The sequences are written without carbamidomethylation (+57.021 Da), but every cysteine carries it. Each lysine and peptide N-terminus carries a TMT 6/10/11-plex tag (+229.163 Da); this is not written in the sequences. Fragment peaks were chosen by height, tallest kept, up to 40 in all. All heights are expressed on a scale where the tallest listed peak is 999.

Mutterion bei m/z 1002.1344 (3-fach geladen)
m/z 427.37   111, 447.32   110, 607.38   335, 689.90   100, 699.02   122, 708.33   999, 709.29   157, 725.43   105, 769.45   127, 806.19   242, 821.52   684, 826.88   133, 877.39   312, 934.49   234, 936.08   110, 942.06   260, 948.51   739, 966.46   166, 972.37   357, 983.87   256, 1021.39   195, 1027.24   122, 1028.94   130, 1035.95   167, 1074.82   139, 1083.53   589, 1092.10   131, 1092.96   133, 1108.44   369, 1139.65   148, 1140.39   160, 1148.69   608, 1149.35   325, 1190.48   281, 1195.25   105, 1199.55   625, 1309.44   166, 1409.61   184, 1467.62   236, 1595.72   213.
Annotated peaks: y2 +KA at 447.32; y3 +C at 607.38; y4 +T at 708.33; y5 +I at 821.52; y6 +L at 934.49; y7 +S at 1021.39; y11 at 1409.61; y12++ +Q at 769.45; y17++ at 1028.94; b6 at 806.19; b7 +A at 877.39; b8 +A at 948.51; b9 +C at 1108.44; b10 +S at 1195.25; b11 +N at 1309.44; b12++ +S at 699.02; b13 +A at 1467.62; b14 +Q at 1595.72; b15++ +G at 826.88; b19++ at 1035.95; b20++ +L at 1092.96; b21++ +I at 1148.69; b22++ +T at 1199.55; b12-H2O++ at 689.90; b13-H2O++ at 725.43; b20-H2O++ at 1083.53; b22-H2O++ at 1190.48; y4 13C at 709.29
First choice: GGSCSQAACSNSAQGSDESLITCKA (0.99)
Mods: only the fixed ones; Monoisotopic mass: 3003.3738 Da; Precursor error: +2.5 ppm; Order not shown by the fragments: G1-Q6, S16-E18, K24-A25

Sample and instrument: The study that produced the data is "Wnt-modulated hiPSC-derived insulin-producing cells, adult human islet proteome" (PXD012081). organism=Homo sapiens. Conditions of this sample: run type: fraction series; material: hiPSC-derived pancreatic endocrine cells and adult pancreatic islets (mixed in TMT pool); extract: basic pH reversed-phase peptide fraction. The digestion used trypsin. Recorded with CID fragmentation (instrument: Orbitrap Fusion). Fragment m/z values are accurate only to about 0.5.